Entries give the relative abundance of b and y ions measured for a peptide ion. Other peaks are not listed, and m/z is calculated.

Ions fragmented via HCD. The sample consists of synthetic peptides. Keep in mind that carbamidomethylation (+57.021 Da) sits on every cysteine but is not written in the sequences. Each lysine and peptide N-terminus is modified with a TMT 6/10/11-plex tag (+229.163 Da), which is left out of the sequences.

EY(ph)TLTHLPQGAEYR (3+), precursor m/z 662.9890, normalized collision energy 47
175.119	96	y1
338.182	78	y2
359.213	57	b1
467.225	9	y3
527.744	5	b6(2+)
538.262	5	y4
595.283	32	y5
602.242	56	b2
703.290	100	b3
723.342	23	y6
816.374	65	b4
820.395	95	y7
917.422	12	b5
933.479	11	y8

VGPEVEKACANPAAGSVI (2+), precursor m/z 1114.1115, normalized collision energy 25
329.239	15	b1
386.260	3	b2
612.355	4	b4
614.351	22	y7
711.424	4	b5
714.900	2	b9(2+)
728.394	4	y8
750.418	5	b10(2+)
807.440	29	b11(2+)
840.466	6	b6
855.966	4	b12(2+)
891.485	33	b13(2+)
921.485	2	y16(2+)
927.003	57	b14(2+)
949.996	5	y17(2+)
955.514	20	b15(2+)
959.461	2	y10
999.030	45	b16(2+)
1048.564	100	b17(2+)
1197.724	3	b7
1499.829	2	b10
1613.872	5	b11

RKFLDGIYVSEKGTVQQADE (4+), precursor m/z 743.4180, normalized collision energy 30
148.060	59	y1
263.087	76	y2
334.124	20	y3
373.574	8	b5(3+)
386.271	4	b1
462.183	14	y4
484.631	24	b8(3+)
502.344	4	b4(2+)
517.654	22	b9(3+)
546.664	10	b10(3+)
559.858	100	b5(2+)
588.369	6	b6(2+)
590.242	8	y5
644.911	20	b7(2+)
708.764	43	b12(3+)
726.442	35	b8(2+)
727.771	8	b13(3+)
761.454	65	b14(3+)
775.977	18	b9(2+)
794.477	65	b15(3+)
819.493	4	b10(2+)
837.163	41	b16(3+)

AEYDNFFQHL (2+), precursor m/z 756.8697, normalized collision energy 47
269.161	40	y2
301.207	37	b1
430.250	67	b2
593.313	20	b3
708.340	100	b4
822.383	64	b5
969.452	9	b6
1116.520	1	b7

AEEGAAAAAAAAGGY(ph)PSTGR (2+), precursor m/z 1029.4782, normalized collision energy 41
175.119	42	y1
232.140	31	y2
301.207	79	b1
333.188	21	y3
420.220	5	y4
430.250	80	b2
517.273	61	y5
559.292	63	b3
616.314	72	b4
687.351	100	b5
758.388	85	b6
760.303	4	y6
817.324	9	y7
829.425	77	b7
874.345	22	y8
900.462	56	b8
945.383	16	y9
971.500	50	b9
1016.420	15	y10
1042.537	29	b10
1087.457	11	y11
1113.574	16	b11
1158.494	10	y12
1229.531	10	y13
1241.632	3	b13
1298.654	5	b14
1300.568	8	y14
1499.664	8	y17

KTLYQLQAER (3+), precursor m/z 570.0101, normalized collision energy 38
175.119	84	y1
294.218	18	b1(2+)
304.162	5	y2
344.742	37	b2(2+)
375.199	10	y3
401.284	54	b3(2+)
482.815	46	b4(2+)
503.257	14	y4
546.845	100	b5(2+)
587.428	4	b1
603.387	47	b6(2+)
616.341	21	y5
667.416	42	b7(2+)
688.476	3	b2
702.934	14	b8(2+)
744.400	16	y6
767.456	18	b9(2+)
801.560	3	b3
907.463	20	y7
964.623	3	b4
1020.547	6	y8
1092.682	3	b5
1121.595	10	y9
1205.766	2	b6

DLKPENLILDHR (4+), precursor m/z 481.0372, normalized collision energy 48
156.593	2	y2(2+)
175.119	46	y1
294.171	10	y7(3+)
312.178	100	y2
345.197	27	b1
408.273	58	b3(2+)
427.205	4	y3
456.800	3	b4(2+)
458.281	9	b2
521.321	22	b5(2+)
540.289	9	y4
578.342	22	b6(2+)
653.373	3	y5
815.539	1	b3